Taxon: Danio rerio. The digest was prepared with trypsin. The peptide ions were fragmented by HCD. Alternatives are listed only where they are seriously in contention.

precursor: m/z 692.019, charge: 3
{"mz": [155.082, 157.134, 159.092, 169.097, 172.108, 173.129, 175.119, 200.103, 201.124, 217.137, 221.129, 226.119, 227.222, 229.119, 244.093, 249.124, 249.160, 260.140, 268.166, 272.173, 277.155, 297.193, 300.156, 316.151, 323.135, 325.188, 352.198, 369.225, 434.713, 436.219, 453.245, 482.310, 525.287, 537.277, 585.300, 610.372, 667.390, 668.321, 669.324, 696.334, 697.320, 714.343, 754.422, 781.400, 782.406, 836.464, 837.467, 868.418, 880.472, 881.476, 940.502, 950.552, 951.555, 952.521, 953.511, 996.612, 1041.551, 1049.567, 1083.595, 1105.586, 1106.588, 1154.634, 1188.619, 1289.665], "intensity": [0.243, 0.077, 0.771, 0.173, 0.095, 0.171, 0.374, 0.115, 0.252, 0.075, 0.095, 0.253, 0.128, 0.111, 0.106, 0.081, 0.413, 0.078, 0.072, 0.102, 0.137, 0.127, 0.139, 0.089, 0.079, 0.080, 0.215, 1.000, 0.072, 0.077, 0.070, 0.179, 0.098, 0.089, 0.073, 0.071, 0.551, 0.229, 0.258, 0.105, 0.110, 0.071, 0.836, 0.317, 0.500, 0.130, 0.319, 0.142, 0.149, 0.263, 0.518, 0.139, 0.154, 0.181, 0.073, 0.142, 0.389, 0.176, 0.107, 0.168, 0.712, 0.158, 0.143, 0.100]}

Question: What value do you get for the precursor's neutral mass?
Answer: Using (m/z − 1.00728) × 3, the mass is 2073.035 Da.

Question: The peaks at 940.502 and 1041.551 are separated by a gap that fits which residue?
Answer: The distance between the peaks is 101.049, which fits the residue mass of threonine (T), 101.048.

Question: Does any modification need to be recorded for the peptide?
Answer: No, there is none to report.

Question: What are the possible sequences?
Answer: QAASINEATFTWSGQLPPR, 0.99

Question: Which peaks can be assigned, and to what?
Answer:
  175.119 y1
  272.173 y2
  369.225 y3
  482.310 y4
  610.372 y5
  667.390 y6
  754.422 y7
  940.502 y8
  1041.551 y9
  1188.619 y10
  1289.665 y11
  200.103 b2
  585.300 b6
  714.343 b7
  352.198 y3-NH3
  453.245 b5-H2O
  696.334 b7-H2O
  697.320 b7-NH3
  868.418 b9-H2O
  172.108 a2
  173.129 internal SI-CO
  201.124 internal SI
  221.129 internal TF-CO
  244.093 internal NE
  249.124 internal TF
  159.092 immonium W